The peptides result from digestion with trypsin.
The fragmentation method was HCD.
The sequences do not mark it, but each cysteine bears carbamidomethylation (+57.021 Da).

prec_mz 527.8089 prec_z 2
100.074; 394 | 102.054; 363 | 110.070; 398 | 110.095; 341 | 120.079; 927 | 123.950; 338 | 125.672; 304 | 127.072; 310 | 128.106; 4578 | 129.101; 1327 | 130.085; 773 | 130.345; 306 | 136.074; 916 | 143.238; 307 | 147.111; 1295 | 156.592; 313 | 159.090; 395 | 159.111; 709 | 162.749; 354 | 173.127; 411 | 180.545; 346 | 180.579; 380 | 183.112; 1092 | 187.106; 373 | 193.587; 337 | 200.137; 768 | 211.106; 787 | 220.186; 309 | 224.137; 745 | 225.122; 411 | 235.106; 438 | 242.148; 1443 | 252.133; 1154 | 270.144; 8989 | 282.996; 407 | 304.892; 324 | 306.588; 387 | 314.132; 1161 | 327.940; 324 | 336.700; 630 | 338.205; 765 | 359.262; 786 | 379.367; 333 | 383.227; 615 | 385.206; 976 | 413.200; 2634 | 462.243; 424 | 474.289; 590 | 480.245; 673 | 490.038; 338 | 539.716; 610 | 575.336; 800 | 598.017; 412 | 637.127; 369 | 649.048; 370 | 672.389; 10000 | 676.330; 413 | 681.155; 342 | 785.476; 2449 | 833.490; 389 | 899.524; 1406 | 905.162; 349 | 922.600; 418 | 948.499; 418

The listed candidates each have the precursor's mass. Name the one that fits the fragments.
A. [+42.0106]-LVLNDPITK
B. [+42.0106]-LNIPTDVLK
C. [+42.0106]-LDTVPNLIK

B fits best. A count of matched b and y ions gives 2 for A, 10 for B and 2 for C.

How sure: 99%
Identified fragments: 128.106 -> a1, 129.101 -> y1-H2O, 130.085 -> y1-NH3, 147.111 -> y1, 242.148 -> a2, 252.133 -> b2-H2O, 270.144 -> b2, 314.132 -> internal-PTD, 336.700 -> y6++, 359.262 -> y3, 383.227 -> b3, 413.200 -> internal-PTDV, 474.289 -> y4, 575.336 -> y5, 672.389 -> y6, 785.476 -> y7, 899.524 -> y8